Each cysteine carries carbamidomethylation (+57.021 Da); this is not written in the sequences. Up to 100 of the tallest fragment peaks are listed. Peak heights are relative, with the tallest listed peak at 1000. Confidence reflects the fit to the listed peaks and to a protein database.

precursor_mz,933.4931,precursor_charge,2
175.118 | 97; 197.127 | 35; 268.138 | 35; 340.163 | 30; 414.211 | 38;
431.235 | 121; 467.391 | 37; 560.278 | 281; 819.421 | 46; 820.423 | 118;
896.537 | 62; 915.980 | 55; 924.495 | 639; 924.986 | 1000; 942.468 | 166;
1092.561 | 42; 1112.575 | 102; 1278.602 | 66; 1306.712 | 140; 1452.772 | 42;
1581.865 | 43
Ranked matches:
1. QRELQVGIPVADEAGQR: probable, 90%
Mods: none
Calculated monoisotopic mass: 1864.9755 Da
Precursor error: -2.1 ppm
Matched intensity: 84%
Bond coverage: 6 of 16
Protein match: Sideroflexin-3 (SFXN3, Q9BWM7)
Position in protein: 197-213
Taxon: Homo sapiens
Observed mass: 1864.972 Da
What each peak is: 175.118: y1, 197.127: internal PV, 268.138: b2-NH3, 414.211: b3, 431.235: y4, 560.278: y5, 924.495: precursor-H2O++, 924.986: precursor-NH3++, 942.468: y9, 1112.575: y11, 1306.712: b12, 1452.772: y14

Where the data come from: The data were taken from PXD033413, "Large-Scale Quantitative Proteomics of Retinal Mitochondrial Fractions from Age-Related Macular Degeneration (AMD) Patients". Species sampled: Homo sapiens. The proteins were cleaved with trypsin. Instrument used: Orbitrap Fusion Lumos.